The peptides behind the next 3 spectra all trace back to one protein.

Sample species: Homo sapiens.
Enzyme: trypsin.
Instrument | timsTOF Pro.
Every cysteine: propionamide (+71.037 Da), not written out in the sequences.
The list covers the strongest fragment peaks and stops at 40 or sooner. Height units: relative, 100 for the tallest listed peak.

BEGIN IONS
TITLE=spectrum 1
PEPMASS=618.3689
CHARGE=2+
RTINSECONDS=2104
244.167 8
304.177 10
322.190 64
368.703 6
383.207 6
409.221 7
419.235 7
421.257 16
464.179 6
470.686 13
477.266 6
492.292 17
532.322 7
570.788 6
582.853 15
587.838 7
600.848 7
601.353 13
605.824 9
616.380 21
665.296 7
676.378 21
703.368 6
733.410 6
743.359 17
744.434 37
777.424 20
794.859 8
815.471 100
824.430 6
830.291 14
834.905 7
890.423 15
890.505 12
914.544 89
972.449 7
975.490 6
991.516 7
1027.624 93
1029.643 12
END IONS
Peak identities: y5 616.380, y6 744.434, y7 815.471, y8 914.544, y9 1027.624, y10^2 582.853, b3 322.190, b4 421.257, b5 492.292, b3-18 304.177, b8-18^2 409.221
Leading candidate: AHLVAQTNLLR
Estimated probability: 0.99

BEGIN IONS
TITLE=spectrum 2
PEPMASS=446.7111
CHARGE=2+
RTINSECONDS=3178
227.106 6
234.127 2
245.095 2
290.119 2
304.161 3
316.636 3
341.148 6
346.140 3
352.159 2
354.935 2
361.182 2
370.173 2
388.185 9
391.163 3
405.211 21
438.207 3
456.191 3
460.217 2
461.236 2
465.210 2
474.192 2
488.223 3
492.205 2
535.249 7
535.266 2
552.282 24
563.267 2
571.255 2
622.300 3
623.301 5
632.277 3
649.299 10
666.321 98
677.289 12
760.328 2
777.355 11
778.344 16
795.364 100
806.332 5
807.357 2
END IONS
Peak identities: y2 304.161, y3 405.211, y4 552.282, y5 666.321, y6 795.364, b2 227.106, b3 341.148, b4 488.223, y3-17 388.185, y4-17 535.249, y5-17 649.299, y6-18 777.355, y6-17 778.344, b5-18 571.255, parent-17^2 438.207, int(ENF) 391.163
Leading candidate: PENFTER
Estimated probability: 0.99

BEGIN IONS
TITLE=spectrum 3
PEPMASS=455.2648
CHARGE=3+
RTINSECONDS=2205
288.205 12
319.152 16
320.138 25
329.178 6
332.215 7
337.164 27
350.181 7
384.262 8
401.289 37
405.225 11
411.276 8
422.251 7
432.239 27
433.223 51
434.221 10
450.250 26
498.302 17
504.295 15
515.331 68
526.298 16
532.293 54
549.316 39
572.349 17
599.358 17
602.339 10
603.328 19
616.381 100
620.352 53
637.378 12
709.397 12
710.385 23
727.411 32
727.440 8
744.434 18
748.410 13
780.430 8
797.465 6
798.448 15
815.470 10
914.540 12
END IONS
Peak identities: y2 288.205, y3 401.289, y4 515.331, y5 616.381, y6 744.434, y7 815.470, y8 914.540, b3 337.164, b4 450.250, b5 549.316, b6 620.352, b7 748.410, y3-17 384.262, y4-17 498.302, y5-17 599.358, y6-17 727.411, y7-18 797.465, y7-17 798.448, b3-18 319.152, b3-17 320.138, b4-18 432.239, b4-17 433.223, b5-17 532.293, b6-18 602.339, b6-17 603.328, a4 422.251
Leading candidate: QAHLVAQTNLLR
Estimated probability: 0.99

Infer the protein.
Myc box-dependent-interacting protein 1 (BIN1, O00499).

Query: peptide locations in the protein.
QAHLVAQTNLLR (191-202), AHLVAQTNLLR (192-202), PENFTER (585-591).

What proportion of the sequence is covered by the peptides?
19 of its 593 residues (3%).